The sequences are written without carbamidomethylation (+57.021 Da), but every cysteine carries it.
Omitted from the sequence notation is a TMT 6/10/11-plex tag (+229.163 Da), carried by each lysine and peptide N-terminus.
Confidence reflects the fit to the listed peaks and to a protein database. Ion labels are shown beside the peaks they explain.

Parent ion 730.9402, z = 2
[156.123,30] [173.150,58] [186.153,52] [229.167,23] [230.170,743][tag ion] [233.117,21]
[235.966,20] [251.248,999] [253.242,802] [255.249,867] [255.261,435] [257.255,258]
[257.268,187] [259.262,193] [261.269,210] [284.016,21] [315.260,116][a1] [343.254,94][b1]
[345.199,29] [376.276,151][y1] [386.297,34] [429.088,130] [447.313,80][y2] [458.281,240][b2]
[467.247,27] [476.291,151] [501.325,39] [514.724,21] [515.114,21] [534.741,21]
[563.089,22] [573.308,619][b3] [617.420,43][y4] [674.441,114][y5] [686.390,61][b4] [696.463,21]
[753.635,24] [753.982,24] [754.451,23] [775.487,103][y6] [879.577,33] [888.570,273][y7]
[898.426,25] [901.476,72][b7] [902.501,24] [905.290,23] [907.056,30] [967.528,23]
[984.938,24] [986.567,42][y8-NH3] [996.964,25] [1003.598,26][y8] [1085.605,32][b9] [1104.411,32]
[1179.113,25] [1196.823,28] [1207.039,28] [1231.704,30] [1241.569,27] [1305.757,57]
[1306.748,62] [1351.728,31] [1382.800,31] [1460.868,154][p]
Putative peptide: IDDLTGGLAK (0.99)
Calculated monoisotopic mass: 1459.8652 Da; Bonds covered: 9 of 9; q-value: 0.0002; Protein match: Hemoglobin subunit alpha-A (A0A3Q2D3G2); Protein positions: 75-84; Species: Cyprinodon variegatus; Precursor neutral mass: 1459.866 Da; Residues whose order the peaks leave open: none

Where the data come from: The material is from Cyprinodon variegatus. Sample conditions: run type: fraction series; material: liver; sex: male; TMT mix: 5 ethinyl estradiol 100 ng/L pools and 5 solvent control (DMSO) pools; time: 7 days exposure. Cleavage enzyme: trypsin. The instrument in this experiment was LTQ Orbitrap Elite.